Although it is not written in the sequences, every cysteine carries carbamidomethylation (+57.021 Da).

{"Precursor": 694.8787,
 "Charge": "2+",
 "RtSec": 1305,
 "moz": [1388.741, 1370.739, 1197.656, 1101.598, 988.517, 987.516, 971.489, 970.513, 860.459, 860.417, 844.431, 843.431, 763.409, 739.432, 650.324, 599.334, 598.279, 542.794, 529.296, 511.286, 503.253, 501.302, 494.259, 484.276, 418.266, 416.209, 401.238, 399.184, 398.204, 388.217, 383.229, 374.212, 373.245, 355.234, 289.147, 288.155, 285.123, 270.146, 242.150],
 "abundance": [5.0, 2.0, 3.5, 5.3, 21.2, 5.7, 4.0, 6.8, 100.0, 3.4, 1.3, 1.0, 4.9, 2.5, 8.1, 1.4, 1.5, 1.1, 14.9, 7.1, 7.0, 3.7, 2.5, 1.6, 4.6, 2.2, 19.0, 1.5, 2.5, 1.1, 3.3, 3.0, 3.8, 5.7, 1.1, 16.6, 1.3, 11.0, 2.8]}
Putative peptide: SSLLQPLFEQAR (very high, 99%)
PTMs: none | Molecular formula: C62H101N17O19 | Calculated mass: 1387.7460 Da | Mass error: -2.2 ppm | Matched intensity: 89% | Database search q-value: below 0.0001 | Protein's organism: Akkermansia muciniphila | Order not shown by the fragments: S1-L3, Q10-R12
Assignments: {"y3": 374.21, "y4": 503.25, "y5": 650.32, "y6": 763.41, "y7": 860.46, "y8": 988.52, "y9": 1101.60, "b3": 288.16, "b4": 401.24, "b5": 529.30, "b7": 739.43, "y7-NH3": 843.43, "y8-H2O": 970.51, "y8-NH3": 971.49, "y9-NH3++": 542.79, "y10-NH3": 1197.66, "y10-NH3++": 599.33, "b3-H2O": 270.15, "b4-H2O": 383.23, "b5-H2O": 511.29, "a4": 373.25, "a5": 501.30, "parent": 1388.74, "LQ internal": 242.15, "LLQ internal": 355.23}

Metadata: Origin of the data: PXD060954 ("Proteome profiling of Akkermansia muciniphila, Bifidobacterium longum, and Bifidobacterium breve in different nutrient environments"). organism=Akkermansia muciniphila ATCC BAA-835. Sample conditions: strain: ATCC BAA-835; treatment: monoculture; medium: BHI base medium; material: cell pellet; time: 24 h. Cleavage enzyme: trypsin. Acquisition instrument: timsTOF Pro.